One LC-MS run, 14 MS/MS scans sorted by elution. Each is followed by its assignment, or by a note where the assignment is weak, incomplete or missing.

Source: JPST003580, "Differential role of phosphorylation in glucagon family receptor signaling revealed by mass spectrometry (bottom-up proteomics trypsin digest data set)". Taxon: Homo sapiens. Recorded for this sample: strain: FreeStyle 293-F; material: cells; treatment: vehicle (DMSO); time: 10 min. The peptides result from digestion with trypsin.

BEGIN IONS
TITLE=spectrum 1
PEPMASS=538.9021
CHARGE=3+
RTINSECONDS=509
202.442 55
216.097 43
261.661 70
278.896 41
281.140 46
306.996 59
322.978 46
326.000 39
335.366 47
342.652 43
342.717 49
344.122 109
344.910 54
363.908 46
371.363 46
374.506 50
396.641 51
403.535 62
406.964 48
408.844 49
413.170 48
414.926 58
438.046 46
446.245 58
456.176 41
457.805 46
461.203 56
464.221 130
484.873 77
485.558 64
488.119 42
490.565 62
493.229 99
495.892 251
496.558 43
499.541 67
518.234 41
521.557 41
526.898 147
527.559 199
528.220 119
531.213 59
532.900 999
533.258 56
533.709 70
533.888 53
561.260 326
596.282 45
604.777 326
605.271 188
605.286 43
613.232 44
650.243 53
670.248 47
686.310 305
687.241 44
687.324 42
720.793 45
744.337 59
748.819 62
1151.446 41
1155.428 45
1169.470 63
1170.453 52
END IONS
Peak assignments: a2 = 216.097 | y4++ = 281.140 | b6++ = 413.170 | y3 = 446.245 | y7++ = 464.221 | y11+++ = 495.892 | p-H2O+++ = 532.900 | y8++ = 561.260 | y9++ = 604.777 | b5-H2O = 670.248 | y10++ = 686.310 | b11++ = 720.793 | b9-H2O = 1151.446
Match: ENYSH(+57.02)HTQDDRR (70%)

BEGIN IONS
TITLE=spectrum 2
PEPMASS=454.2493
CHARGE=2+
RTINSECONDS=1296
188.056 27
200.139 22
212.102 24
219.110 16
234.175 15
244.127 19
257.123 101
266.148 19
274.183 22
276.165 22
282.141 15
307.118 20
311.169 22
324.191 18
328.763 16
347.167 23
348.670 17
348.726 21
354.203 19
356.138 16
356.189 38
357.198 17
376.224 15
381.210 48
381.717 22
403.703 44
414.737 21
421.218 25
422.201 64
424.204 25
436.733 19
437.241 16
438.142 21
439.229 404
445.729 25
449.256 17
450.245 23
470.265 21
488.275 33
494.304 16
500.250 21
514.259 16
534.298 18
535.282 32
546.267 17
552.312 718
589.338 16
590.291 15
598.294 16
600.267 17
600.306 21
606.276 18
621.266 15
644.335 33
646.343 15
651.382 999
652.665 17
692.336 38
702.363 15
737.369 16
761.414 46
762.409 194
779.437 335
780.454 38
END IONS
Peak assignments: b2 = 257.123 | y2 = 276.165 | b3 = 356.189 | VIY internal = 376.224 | y3-H2O = 421.218 | y3-NH3 = 422.201 | y3 = 439.229 | y4-H2O = 534.298 | y4-NH3 = 535.282 | y4 = 552.312 | y5 = 651.382 | y6-NH3 = 762.409 | y6 = 779.437
Match: (+57.02)-AQVIYTR (90%)
Theoretical neutral mass: 906.4923 Da
Precursor mass error: -9.1 ppm

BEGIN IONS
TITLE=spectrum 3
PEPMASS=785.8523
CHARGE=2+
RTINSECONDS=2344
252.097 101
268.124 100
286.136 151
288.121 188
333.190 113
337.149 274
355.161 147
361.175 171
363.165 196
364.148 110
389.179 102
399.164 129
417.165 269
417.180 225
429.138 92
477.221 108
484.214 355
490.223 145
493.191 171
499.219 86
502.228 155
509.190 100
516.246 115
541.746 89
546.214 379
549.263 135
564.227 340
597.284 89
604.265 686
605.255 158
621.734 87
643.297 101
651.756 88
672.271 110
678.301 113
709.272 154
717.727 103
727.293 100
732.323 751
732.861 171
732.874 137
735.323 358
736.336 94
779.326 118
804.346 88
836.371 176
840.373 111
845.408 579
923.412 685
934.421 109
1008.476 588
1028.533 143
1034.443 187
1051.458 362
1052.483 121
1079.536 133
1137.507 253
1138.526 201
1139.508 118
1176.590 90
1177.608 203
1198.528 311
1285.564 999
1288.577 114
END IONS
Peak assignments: b2-H2O = 268.124 | b2 = 286.136 | y2 = 333.190 | b3-H2O = 355.161 | SFQ internal = 363.165 | b4-H2O = 502.228 | y4 = 549.263 | y11++ = 643.297 | y5 = 678.301 | b6 = 735.323 | b7 = 836.371 | y8 = 923.412 | y9-NH3 = 1034.443 | y9 = 1051.458 | y10 = 1198.528 | y11 = 1285.564
Match: (+57.02)-EVSFQSTGESEWK (60%); alternatively E(+57.02)VSFQSTGESEWK (10%)

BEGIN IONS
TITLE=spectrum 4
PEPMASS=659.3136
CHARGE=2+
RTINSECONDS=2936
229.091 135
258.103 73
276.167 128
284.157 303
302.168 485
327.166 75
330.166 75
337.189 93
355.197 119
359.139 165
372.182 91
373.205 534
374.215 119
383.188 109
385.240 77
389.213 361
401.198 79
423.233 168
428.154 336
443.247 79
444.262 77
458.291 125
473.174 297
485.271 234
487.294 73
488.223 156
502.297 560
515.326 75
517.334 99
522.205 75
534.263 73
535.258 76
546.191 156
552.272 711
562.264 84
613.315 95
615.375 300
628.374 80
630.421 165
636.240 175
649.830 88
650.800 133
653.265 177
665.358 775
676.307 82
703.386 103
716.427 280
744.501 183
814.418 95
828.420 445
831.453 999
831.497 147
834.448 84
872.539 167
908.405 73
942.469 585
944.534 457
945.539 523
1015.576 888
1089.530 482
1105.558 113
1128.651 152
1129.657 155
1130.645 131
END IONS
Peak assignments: b2 = 229.091 | y2 = 276.167 | y3 = 423.233 | b4-NH3 = 473.174 | y4-H2O = 534.263 | y4 = 552.272 | b5-NH3 = 636.240 | p-NH3++ = 650.800 | b5 = 653.265 | y5 = 665.358 | y6 = 828.420 | y7 = 942.469 | y8 = 1089.530
Match: (+57.02)-GNFNYIEFTR (35%)

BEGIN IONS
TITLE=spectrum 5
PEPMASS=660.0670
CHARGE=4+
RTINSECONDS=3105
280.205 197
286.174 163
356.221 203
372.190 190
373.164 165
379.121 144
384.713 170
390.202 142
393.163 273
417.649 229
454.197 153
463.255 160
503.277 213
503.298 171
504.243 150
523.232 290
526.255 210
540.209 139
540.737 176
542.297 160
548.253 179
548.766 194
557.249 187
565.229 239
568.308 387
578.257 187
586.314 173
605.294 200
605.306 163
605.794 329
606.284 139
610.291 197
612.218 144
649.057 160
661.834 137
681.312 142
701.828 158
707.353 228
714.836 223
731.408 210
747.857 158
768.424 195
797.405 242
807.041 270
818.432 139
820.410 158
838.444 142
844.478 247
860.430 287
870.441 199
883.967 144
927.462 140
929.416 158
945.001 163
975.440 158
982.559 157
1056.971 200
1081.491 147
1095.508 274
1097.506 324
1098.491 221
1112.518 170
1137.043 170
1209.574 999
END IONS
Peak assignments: b6++ = 393.163 | y4 = 503.277 | b8++ = 523.232 | y9-NH3++ = 548.253 | PHDID internal = 578.257 | y10++ = 605.294 | y11++ = 661.834 | b12++ = 714.836 | y7 = 860.430 | y15++ = 870.441 | y9-NH3 = 1095.508 | y9 = 1112.518 | y10 = 1209.574
Match: (+57.02)-YPDSHQLFVGNLPHDIDENELK (35%)

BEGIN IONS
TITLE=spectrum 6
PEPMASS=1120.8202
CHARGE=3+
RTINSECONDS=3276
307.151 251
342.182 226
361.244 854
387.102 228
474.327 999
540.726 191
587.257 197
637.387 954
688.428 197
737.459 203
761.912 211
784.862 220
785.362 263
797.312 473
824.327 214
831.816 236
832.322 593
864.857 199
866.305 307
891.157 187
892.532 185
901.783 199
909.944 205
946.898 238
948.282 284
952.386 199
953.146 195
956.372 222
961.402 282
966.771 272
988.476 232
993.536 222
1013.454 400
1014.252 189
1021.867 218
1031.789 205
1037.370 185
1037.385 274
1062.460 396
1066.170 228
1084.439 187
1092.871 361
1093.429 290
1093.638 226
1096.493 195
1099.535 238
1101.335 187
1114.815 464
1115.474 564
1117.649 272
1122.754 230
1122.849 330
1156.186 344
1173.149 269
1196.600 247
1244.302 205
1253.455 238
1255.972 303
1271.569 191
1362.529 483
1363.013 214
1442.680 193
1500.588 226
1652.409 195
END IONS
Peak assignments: nothing assigned
Match: unidentified

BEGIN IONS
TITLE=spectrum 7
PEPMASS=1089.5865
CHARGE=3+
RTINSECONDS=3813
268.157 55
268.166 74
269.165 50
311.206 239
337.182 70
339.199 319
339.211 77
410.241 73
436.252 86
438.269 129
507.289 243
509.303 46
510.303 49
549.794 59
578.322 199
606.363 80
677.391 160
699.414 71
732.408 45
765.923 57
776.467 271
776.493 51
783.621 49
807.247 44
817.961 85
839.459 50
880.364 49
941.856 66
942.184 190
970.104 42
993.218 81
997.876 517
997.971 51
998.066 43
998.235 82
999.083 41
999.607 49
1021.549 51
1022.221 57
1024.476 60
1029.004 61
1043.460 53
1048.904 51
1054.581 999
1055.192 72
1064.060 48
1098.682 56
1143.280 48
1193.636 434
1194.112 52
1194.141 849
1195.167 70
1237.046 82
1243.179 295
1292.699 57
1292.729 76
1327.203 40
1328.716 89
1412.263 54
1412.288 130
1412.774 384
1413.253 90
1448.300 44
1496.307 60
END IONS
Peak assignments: b3 = 268.166 | a4 = 311.206 | b4 = 339.199 | b5 = 436.252 | b6 = 507.289 | b7 = 578.322 | b8 = 677.391 | y6 = 699.414 | b9 = 776.467 | y19++ = 1021.549
Match: VAPAPAAVVPPTGPGM(+57.02)APVPTGVFTDIPISNIR (25%); alternatively VAPAPAAVVPPTGPGMAPVPTGVFTD(+57.02)IPISNIR (10%)

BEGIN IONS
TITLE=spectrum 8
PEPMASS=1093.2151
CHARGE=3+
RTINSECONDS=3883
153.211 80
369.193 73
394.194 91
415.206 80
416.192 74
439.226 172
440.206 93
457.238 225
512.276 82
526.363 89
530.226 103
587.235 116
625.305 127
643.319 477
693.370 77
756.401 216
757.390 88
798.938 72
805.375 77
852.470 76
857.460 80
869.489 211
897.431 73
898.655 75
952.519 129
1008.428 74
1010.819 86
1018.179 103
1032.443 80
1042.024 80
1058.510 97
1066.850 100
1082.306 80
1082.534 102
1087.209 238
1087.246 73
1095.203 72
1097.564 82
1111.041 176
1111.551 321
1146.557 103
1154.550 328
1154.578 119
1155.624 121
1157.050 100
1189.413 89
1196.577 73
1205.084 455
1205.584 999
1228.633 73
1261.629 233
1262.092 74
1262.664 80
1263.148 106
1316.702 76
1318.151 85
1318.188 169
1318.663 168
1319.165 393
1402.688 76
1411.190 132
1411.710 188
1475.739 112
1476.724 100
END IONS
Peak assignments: nothing assigned
Match: no confident match

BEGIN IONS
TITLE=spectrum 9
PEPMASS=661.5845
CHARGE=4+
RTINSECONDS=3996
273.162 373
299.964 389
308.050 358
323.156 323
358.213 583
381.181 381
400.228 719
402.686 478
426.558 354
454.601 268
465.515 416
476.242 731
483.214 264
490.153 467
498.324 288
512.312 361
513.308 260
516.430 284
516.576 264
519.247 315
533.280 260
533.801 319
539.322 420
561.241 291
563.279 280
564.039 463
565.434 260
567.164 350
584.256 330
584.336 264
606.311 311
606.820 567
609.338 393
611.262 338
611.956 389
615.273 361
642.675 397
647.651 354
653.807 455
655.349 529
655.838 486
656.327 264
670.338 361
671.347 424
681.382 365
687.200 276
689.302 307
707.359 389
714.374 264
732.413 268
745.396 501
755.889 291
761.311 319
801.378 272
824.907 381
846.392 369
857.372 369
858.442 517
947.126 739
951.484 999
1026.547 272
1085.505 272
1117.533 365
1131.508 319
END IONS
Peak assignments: b3 = 358.213 | y12++ = 707.359 | y5 = 714.374 | y6 = 801.378 | b9 = 1117.533
Match: MIIC(+57.02)LEEEVLPFIPSASEH(+57.02)MLK (20%); alternatively MIIC(+57.02)LEEEVLPFIPSASEHM(+57.02)LK (15%)

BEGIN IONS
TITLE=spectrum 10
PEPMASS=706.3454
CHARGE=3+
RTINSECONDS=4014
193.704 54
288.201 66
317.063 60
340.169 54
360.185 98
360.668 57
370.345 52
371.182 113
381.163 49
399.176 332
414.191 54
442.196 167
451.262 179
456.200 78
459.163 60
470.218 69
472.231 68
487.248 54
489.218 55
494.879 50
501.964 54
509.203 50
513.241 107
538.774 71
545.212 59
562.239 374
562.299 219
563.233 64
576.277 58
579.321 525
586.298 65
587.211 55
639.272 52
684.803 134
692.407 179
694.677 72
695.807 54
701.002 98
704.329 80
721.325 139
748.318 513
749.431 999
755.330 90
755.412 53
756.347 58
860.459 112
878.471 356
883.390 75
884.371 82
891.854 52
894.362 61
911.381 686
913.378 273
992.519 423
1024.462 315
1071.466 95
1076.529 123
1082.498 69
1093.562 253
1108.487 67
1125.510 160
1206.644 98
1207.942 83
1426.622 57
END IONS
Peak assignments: y10-NH3++ = 538.774 | a10 = 883.390 | b10-NH3 = 894.362 | b10 = 911.381 | b11 = 1024.462 | y10-NH3 = 1076.529 | y10 = 1093.562 | y11 = 1206.644
Match: PQLNGGGGDDLGANDELISFK (30%)

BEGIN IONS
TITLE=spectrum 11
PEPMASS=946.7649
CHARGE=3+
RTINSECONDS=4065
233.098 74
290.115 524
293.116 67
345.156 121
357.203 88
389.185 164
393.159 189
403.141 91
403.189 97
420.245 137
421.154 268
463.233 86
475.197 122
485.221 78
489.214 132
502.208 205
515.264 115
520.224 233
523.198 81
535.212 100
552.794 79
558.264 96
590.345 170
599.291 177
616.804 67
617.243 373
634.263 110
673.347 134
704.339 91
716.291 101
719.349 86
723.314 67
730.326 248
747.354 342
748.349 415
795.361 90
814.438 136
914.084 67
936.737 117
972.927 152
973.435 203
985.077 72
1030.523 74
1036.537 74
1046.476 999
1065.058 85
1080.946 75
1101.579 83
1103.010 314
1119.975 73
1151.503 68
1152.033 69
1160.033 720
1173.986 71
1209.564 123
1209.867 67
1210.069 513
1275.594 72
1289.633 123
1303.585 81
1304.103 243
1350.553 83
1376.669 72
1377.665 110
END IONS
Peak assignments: b2 = 233.098 | b3 = 290.115 | MVN internal = 345.156 | LSGM internal = 389.185 | a4 = 393.159 | b4-H2O = 403.141 | y4 = 420.245 | b4 = 421.154 | b5-H2O = 502.208 | b5 = 520.224 | y6 = 590.345 | y11++ = 616.804 | b6-NH3 = 617.243 | b6 = 634.263 | b7-NH3 = 730.326 | b7 = 747.354 | y8 = 814.438 | y19++ = 972.927 | b9-H2O = 973.435 | y20++ = 1046.476 | y10 = 1101.579 | y21++ = 1103.010 | y22-NH3++ = 1151.503 | y22++ = 1160.033 | y23++ = 1209.564 | y12 = 1289.633 | y25++ = 1303.585 | y13 = 1376.669 | y13 isotope = 1377.665
Match: TMGMVNIFN(-17.03)GDADLSGMTWSHGLSVSK (65%)

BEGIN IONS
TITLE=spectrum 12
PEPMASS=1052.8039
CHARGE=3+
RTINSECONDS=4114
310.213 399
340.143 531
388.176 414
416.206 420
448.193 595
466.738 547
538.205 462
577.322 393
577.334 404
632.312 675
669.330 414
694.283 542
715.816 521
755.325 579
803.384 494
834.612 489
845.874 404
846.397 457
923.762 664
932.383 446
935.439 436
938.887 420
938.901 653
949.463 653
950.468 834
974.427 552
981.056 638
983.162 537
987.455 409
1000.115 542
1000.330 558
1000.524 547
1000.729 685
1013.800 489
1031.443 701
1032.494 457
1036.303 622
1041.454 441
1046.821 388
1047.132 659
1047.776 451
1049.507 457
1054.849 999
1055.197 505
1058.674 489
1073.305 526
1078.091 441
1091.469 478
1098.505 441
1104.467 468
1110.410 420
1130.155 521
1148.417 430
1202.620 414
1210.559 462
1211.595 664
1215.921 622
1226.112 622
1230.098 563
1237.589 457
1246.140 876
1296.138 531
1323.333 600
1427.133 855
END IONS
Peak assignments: y10-H2O++ = 632.312 | b5 = 694.283 | b7 = 932.383 | y7 = 949.463 | p-H2O+++ = 1046.821 | p-NH3+++ = 1047.132 | b19++ = 1104.467 | b24++ = 1427.133
Match: (+57.02)-FTLDC(+57.02)THPVEDGIM(+15.99)DAANFEQFLQER (40%)

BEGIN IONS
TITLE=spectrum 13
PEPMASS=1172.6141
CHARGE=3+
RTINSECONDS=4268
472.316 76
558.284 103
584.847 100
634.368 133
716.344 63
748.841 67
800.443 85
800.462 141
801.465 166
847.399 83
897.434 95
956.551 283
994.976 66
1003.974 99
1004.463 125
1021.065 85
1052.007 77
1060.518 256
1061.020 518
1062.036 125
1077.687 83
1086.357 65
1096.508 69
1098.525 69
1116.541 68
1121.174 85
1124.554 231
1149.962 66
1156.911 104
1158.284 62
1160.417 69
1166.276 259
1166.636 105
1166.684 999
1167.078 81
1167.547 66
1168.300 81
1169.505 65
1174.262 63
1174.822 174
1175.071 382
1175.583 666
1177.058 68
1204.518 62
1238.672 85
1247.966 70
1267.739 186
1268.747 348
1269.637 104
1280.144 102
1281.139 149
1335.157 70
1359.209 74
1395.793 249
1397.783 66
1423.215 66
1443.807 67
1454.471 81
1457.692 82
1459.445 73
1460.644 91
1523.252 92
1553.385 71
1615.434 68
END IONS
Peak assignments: y4 = 472.316 | y12++ = 634.368 | y7 = 800.462 | y7 isotope = 801.465 | y9 = 956.551 | b19-H2O++ = 994.976 | b19++ = 1003.974 | b20-NH3++ = 1052.007 | b20++ = 1060.518 | b20++ isotope = 1061.020 | b11 = 1098.525 | b21++ = 1124.554 | p-H2O+++ = 1166.276 | y11 = 1166.684 | b22++ = 1175.071 | b22++ isotope = 1175.583 | y12 = 1267.739 | y12 isotope = 1268.747 | b24++ = 1280.144 | y13 = 1395.793
Match: VAAHFGATDLDVANFYVSQLQTPIGVQAEALLR at M+1 (90%)
Theoretical neutral mass: 3513.8256 Da

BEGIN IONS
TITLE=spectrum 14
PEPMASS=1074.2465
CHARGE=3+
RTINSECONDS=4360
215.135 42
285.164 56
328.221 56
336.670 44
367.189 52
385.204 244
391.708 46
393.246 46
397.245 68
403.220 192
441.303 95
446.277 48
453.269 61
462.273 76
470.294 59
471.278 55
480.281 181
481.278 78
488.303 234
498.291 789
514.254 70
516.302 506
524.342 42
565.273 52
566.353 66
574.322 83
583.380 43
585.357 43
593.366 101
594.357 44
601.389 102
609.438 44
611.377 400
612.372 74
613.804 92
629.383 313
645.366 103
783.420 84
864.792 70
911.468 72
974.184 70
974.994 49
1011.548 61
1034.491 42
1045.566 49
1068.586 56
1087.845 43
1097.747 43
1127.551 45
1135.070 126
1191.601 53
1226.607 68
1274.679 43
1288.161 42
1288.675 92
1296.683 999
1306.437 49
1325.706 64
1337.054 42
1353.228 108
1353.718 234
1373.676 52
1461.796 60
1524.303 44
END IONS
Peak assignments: LTL internal = 328.221 | b4-H2O = 385.204 | b4 = 403.220 | LTLI internal = 441.303 | y4 = 446.277 | a5 = 488.303 | b5-H2O = 498.291 | b5 = 516.302 | y5 = 574.322 | a6 = 601.389 | b6-H2O = 611.377 | y11++ = 613.804 | b6 = 629.383 | y6 = 645.366 | y8 = 911.468 | y27+++ = 1011.548 | p-NH3+++ = 1068.586 | y10 = 1127.551 | y20++ = 1135.070 | y21++ = 1191.601 | y11 = 1226.607 | y23-NH3++ = 1288.161 | b23++ = 1288.675 | y23++ = 1296.683 | y24++ = 1353.228 | y12 = 1373.676
Match: STLTLIPLLGVH(+57.02)EVVFAFVTDEHAQGTLR (30%); alternatively STLTLIPLLGVHE(+57.02)VVFAFVTDEHAQGTLR (5%)